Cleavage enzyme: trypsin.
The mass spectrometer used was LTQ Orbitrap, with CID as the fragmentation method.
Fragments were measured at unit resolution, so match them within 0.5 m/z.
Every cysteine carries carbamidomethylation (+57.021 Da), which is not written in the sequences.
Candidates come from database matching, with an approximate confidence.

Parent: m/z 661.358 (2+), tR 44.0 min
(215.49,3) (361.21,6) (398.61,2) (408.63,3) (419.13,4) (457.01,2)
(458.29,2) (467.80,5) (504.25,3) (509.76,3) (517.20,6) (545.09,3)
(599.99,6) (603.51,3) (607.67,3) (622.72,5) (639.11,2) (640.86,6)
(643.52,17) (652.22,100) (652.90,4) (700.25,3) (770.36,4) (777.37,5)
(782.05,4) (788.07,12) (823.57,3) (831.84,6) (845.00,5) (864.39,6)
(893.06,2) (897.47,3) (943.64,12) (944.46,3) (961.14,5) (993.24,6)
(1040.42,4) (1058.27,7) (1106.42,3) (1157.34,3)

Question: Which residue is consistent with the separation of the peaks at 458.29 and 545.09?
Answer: Observed 86.80, residue mass 87.03, matched to serine (S).

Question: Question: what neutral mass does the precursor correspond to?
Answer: From (m/z − 1.00728) × 2 we get 1320.701 Da.

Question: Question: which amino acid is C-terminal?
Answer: Lysine (K)

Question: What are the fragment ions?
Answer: [(361.21, "y_3"), (864.39, "y_8"), (1106.42, "y_10"), (458.29, "b_4"), (545.09, "b_5"), (788.07, "b_7-NH3"), (943.64, "b_9-H2O"), (652.22, "prec-H2O++")]

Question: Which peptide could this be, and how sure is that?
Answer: QSIESLFGVDVK (99%)

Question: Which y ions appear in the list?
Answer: y3, y8 and y10.

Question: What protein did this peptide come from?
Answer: Large ribosomal subunit protein uL23 (rplW, A0A2T5IPA0), residues 40 to 51.